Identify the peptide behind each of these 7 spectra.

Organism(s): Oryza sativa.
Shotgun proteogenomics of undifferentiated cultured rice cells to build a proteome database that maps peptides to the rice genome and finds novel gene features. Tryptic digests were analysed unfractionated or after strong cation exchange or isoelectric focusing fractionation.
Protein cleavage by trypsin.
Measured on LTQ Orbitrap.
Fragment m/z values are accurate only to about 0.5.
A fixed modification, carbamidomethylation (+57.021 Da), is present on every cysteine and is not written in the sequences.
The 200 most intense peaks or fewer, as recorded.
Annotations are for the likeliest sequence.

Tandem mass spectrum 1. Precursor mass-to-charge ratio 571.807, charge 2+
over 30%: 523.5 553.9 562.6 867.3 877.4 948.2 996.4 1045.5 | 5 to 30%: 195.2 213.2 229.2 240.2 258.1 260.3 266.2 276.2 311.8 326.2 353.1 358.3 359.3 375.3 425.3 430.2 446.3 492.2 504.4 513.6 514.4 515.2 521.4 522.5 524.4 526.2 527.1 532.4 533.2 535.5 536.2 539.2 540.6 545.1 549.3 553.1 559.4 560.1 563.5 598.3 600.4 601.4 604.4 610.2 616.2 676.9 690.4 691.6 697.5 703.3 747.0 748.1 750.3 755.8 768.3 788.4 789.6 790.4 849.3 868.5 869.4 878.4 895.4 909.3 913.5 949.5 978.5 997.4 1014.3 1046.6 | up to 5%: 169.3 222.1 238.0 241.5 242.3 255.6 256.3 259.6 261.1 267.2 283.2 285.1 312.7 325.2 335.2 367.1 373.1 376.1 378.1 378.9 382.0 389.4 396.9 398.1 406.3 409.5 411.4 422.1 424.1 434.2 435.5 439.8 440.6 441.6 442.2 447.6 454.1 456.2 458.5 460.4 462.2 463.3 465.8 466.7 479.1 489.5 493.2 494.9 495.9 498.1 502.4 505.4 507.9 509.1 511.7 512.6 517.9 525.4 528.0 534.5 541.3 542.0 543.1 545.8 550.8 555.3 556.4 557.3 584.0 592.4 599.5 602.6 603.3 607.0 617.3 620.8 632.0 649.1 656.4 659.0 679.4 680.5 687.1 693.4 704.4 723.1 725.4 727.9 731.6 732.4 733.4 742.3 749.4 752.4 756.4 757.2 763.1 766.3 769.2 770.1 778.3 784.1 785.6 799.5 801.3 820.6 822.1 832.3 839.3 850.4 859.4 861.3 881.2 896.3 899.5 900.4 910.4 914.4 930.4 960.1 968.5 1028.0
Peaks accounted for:
258.1 y2-H2O
266.2 b3
276.2 y2
353.1 b4
422.1 b5-H2O
523.5 y11^2+
533.2 y5
539.2 b6
562.6 parent-H2O^2+
604.4 y6
610.2 b7
703.3 y7
704.4 y7 isotope
750.3 b9-H2O
768.3 b9
769.2 b9 isotope
790.4 y8
849.3 b10-H2O
850.4 b10-H2O isotope
867.3 b10
877.4 y9
878.4 y9 isotope
948.2 y10
996.4 b11
997.4 b11 isotope
1045.5 y11
1046.6 y11 isotope
Ranked matches: {"PPASSVASAVEK": "99%"}
PTMs: none
Share of listed intensity explained: 39%
Bonds covered: 10 of 11
Source protein: Os01g0144700 protein (Os01g0144700, Q5ZBL3)
Neutral mass: 1141.599 Da
Stretches of unproven order: S8-A9

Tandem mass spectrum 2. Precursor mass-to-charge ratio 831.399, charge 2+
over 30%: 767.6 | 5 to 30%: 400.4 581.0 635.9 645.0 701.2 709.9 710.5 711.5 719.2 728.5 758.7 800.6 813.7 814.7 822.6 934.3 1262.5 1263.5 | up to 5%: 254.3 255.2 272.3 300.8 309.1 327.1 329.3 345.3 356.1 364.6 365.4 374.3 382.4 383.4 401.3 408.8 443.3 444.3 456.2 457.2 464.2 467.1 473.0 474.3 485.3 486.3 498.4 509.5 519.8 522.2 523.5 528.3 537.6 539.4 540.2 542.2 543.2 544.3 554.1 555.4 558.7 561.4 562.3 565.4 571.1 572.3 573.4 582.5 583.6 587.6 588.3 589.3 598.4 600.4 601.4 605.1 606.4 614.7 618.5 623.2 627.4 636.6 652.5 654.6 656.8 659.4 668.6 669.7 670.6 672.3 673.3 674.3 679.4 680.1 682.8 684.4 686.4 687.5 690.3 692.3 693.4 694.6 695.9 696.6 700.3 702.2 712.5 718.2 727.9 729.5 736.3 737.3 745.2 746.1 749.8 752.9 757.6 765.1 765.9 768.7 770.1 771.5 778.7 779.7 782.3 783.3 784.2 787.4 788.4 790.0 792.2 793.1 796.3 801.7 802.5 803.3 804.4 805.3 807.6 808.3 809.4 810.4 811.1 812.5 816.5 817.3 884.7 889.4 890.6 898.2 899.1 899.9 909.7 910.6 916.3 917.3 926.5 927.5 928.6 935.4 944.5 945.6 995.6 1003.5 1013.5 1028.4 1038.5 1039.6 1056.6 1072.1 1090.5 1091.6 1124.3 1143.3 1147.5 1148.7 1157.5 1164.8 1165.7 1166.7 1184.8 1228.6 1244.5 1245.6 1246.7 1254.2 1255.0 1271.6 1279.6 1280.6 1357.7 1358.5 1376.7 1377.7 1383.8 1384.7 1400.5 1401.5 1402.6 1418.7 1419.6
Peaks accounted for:
382.4 y3-H2O
400.4 y3
401.3 y3 isotope
473.0 y8^2+
635.9 y11-H2O^2+
645.0 y11^2+
728.5 y6
729.5 y6 isotope
758.7 b13^2+
822.6 parent-H2O^2+
934.3 b8
935.4 b8 isotope
1090.5 b9
1091.6 b9 isotope
1244.5 b11-H2O
1245.6 b11-H2O isotope
1262.5 b11
1263.5 b11 isotope
Ranked matches: {"MIESQETDRGDRPK": "99%"}
PTMs: none
Share of listed intensity explained: 32%
Bonds covered: 6 of 13
Source protein: Peptidyl-prolyl cis-trans isomerase (Os05g0103200, Q75M32)
Neutral mass: 1660.783 Da
Stretches of unproven order: M1-E3, S4-E6, T7-D8, G10-D11, R12-P13

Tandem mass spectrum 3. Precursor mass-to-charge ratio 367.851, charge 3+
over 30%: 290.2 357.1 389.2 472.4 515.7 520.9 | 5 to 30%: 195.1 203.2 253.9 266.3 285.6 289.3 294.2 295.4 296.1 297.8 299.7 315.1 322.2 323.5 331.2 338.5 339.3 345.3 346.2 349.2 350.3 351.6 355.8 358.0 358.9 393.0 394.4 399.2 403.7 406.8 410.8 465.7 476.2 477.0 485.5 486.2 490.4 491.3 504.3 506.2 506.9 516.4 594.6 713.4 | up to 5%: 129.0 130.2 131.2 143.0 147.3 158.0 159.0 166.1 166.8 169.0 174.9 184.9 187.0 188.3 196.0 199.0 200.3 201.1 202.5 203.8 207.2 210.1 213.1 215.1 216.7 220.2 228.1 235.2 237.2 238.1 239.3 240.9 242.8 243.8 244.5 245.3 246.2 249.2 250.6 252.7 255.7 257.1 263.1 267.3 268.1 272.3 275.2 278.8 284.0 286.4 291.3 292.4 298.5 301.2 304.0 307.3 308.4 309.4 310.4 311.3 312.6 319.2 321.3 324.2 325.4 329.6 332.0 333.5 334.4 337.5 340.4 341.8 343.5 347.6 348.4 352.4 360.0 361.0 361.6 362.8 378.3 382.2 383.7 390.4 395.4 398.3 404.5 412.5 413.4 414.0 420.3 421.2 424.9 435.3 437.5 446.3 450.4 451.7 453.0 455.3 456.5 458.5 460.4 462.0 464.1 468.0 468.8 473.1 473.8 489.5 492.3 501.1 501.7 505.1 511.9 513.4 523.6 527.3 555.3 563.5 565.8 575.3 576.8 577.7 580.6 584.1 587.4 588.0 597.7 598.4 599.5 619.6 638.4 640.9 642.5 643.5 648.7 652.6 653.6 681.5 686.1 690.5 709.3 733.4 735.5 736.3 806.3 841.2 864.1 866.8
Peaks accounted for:
195.1 y3^2+
290.2 y2
299.7 b5^2+
315.1 b3
346.2 y5^2+
357.1 b6^2+
389.2 y3
390.4 y3 isotope
394.4 y6^2+
406.8 b7^2+
472.4 y7^2+
504.3 y4
505.1 y4 isotope
506.9 y8-H2O^2+
515.7 y8^2+
713.4 b6
Ranked matches: {"ASRPWDVDR": "99%"}
PTMs: none
Share of listed intensity explained: 35%
Bonds covered: 7 of 8
Neutral mass: 1100.531 Da
Stretches of unproven order: D8-R9

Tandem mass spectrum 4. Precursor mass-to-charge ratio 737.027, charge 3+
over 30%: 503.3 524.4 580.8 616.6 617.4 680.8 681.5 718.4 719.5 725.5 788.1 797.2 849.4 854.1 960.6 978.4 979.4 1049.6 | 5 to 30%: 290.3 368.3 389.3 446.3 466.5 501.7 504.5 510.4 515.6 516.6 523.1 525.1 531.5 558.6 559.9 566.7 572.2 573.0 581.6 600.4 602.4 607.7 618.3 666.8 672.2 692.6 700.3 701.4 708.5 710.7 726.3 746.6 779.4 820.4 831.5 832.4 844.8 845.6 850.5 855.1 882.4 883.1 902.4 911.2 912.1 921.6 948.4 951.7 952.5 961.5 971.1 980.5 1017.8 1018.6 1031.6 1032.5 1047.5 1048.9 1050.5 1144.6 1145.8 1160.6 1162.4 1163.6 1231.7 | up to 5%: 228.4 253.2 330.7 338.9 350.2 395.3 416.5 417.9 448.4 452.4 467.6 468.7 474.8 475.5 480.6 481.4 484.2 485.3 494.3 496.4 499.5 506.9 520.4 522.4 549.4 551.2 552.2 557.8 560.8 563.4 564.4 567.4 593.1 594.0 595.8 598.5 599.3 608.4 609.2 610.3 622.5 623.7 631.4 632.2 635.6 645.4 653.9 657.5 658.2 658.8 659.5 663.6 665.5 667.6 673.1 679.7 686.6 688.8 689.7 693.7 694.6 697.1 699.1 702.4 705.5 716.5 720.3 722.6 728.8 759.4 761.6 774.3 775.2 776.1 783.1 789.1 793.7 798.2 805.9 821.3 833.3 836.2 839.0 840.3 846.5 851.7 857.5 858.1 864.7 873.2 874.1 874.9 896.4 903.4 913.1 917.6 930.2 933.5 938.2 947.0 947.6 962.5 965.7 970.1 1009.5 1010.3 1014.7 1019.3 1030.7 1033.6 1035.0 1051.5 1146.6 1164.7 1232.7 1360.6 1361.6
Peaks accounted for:
253.2 b2
350.2 b3-H2O
368.3 b3
389.3 y3
446.3 y4
503.3 y5
504.5 y5 isotope
524.4 b9^2+
580.8 b10^2+
599.3 y6-H2O
600.4 y6-NH3
616.6 b11^2+
680.8 b12^2+
701.4 y7-NH3
702.4 y7-NH3 isotope
718.4 y7
719.5 y7 isotope
788.1 b14-H2O^2+
797.2 b14^2+
820.4 b7
821.3 b7 isotope
849.4 y8
850.5 y8 isotope
854.1 b15^2+
882.4 b16^2+
911.2 b17^2+
951.7 b18-H2O^2+
960.6 b18^2+
978.4 y9
979.4 y9 isotope
1017.8 b19^2+
1047.5 b9 or y19^2+
1049.6 y10
1050.5 y10 isotope
1160.6 b10
1162.4 y11
1163.6 y11 isotope
1231.7 b11
1232.7 b11 isotope
1360.6 b12
1361.6 b12 isotope
Ranked matches: {"DHDKPVQQVLAEMTNGGVDR": "99%"}
PTMs: none
Share of listed intensity explained: 54%
Bonds covered: 14 of 19
Neutral mass: 2208.059 Da
Stretches of unproven order: D1-H2, K4-Q7, Q8-V9

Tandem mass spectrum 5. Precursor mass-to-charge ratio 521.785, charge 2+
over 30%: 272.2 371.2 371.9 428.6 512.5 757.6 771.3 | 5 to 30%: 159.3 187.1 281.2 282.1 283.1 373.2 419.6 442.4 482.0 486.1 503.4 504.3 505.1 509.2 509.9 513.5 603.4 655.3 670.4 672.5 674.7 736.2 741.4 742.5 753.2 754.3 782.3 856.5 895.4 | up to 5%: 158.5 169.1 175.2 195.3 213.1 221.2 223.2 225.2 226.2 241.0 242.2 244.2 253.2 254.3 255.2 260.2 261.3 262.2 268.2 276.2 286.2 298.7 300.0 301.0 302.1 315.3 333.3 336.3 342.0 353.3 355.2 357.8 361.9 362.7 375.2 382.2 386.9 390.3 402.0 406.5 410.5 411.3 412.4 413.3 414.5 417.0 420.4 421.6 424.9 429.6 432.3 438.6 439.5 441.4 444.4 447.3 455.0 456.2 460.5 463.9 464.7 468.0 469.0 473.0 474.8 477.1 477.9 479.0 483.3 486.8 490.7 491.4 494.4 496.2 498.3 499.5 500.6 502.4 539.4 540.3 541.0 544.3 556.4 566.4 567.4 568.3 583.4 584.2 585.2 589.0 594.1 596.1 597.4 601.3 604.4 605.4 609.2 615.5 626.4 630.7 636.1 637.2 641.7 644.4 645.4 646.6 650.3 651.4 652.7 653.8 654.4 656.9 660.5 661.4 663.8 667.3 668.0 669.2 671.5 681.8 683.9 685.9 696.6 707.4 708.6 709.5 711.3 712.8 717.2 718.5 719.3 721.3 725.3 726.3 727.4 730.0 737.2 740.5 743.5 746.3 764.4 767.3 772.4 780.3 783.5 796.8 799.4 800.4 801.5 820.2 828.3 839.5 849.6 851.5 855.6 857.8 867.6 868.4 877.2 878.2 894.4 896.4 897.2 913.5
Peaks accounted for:
159.3 a2
175.2 y1
187.1 b2
272.2 y2
286.2 b3
371.2 y3
373.2 b4
428.6 y8^2+
442.4 y4
512.5 parent-H2O^2+
556.4 y5
601.3 b6
654.4 b7-H2O
655.3 b7-NH3
670.4 y6
671.5 y6 isotope
672.5 b7
740.5 y7-NH3
753.2 b8-H2O
754.3 b8-NH3
757.6 y7
771.3 b8
772.4 b8 isotope
856.5 y8
868.4 b9
Ranked matches: {"SVVSNNAVPR": "99%"}
PTMs: none
Share of listed intensity explained: 54%
Bonds covered: 8 of 9
Source protein: Expansin-A5 (EXPA5, Q6ZGU9)
Neutral mass: 1041.555 Da
Stretches of unproven order: S1-V2

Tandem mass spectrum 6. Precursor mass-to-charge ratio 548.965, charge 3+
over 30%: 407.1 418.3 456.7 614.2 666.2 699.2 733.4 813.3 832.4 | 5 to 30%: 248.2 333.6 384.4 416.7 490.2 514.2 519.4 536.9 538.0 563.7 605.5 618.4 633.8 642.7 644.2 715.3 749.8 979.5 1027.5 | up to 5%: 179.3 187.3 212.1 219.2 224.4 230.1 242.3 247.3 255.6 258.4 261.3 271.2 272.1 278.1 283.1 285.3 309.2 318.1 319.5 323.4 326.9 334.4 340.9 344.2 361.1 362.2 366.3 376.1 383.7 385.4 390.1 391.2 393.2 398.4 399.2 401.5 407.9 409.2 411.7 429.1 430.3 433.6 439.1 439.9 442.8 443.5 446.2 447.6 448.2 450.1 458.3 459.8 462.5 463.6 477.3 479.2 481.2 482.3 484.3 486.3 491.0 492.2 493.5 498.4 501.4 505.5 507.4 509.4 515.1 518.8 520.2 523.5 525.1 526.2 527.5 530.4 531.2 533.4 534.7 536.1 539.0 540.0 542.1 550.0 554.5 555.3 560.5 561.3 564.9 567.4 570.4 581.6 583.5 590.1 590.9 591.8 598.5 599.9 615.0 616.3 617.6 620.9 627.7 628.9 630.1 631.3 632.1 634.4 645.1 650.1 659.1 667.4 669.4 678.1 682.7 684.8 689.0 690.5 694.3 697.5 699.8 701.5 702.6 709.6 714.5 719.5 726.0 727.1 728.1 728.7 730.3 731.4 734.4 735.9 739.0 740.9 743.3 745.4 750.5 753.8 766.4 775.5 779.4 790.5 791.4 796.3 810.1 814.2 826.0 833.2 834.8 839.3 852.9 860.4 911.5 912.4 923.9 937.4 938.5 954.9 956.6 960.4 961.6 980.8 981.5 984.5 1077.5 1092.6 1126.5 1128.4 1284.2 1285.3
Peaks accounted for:
230.1 y2-H2O
248.2 y2
285.3 b2
333.6 b6^2+
361.1 y3
366.3 b3-H2O
384.4 b3
385.4 b3 isotope
398.4 b7-H2O^2+
407.1 b7^2+
416.7 y8^2+
418.3 y4
456.7 b8^2+
490.2 y9^2+
514.2 b9^2+
519.4 y5
520.2 y5 isotope
563.7 b10^2+
605.5 b11-H2O^2+
614.2 b11^2+
618.4 y6
631.3 y12^2+
633.8 b12-H2O^2+
666.2 b6
667.4 b6 isotope
690.5 b13-H2O^2+
699.2 b13^2+
733.4 y7
734.4 y7 isotope
740.9 b14-H2O^2+
749.8 b14^2+
813.3 b7
814.2 b7 isotope
832.4 y8
979.5 y9
1027.5 b9
1126.5 b10
Ranked matches: {"HFVPGQFVDVTGITK": "99%"}
PTMs: none
Share of listed intensity explained: 78%
Bonds covered: 11 of 14
Source protein: Large ribosomal subunit protein uL3m (Os01g0251100, Q9LIT4)
Neutral mass: 1643.873 Da
Stretches of unproven order: H1-F2, P4-Q6

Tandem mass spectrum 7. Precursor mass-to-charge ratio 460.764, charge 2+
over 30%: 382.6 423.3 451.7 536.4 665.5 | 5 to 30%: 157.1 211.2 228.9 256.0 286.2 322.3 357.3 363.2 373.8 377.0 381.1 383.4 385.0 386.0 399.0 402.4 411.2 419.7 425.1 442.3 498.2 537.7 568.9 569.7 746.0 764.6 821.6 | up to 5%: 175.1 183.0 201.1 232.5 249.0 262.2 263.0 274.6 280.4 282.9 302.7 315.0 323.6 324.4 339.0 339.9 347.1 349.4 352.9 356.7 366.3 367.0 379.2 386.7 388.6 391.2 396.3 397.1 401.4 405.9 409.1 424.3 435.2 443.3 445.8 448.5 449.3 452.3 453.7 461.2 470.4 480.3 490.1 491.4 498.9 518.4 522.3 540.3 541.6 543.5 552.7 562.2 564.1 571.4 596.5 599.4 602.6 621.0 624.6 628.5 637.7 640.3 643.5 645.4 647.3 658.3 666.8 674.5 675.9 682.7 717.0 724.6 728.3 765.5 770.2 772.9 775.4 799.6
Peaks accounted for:
175.1 y1
322.3 y2
382.6 y6^2+
385.0 b4
386.0 b4 isotope
423.3 y3
424.3 y3 isotope
451.7 parent-H2O^2+
498.2 b5
518.4 y4-H2O
536.4 y4
599.4 b6
665.5 y5
764.6 y6
765.5 y6 isotope
821.6 y7
Ranked matches: {"VGVELTFR": "99%"}
PTMs: none
Share of listed intensity explained: 57%
Bonds covered: 7 of 7
Neutral mass: 919.513 Da
Stretches of unproven order: none